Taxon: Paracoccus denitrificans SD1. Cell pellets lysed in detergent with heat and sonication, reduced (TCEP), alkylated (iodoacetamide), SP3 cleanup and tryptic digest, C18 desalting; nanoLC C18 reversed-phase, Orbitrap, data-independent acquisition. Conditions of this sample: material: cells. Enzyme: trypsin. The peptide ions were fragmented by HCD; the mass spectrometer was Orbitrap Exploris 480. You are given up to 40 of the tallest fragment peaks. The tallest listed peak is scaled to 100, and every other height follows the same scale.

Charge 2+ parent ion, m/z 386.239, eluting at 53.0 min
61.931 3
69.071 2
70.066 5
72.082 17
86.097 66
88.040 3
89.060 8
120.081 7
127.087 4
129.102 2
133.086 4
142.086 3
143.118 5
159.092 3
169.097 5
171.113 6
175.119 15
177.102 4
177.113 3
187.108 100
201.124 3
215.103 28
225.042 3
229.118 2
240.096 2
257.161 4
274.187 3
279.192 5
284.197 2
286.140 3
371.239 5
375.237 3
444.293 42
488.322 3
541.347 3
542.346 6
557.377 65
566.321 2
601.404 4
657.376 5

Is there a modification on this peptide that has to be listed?
No.

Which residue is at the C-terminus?
Residue: arginine (R).

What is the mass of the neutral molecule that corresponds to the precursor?
770.463 Da; that is (m/z − 1.00728) times 2.

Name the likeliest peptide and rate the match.
DVLGLVR - 95%

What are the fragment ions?
imm V 72.08 | imm L/I 86.10 | a1 88.04 | int LG-CO 143.12 | int LG 171.11 | y1 175.12 | a2 187.11 | b2 215.10 | y2-NH3 257.16 | y2 274.19 | y5++ 279.19 | int LGL 284.20 | y4 444.29 | y5 557.38

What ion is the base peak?
Identity of m/z 187.108: a2 - the first 2 residues (DV), charge 1+, minus CO.

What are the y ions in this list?
y1, y2, y4 and y5.

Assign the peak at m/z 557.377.
mz=557.377; ion=y5; description=the last 5 residues (LGLVR), charge 1+

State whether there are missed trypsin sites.
Zero.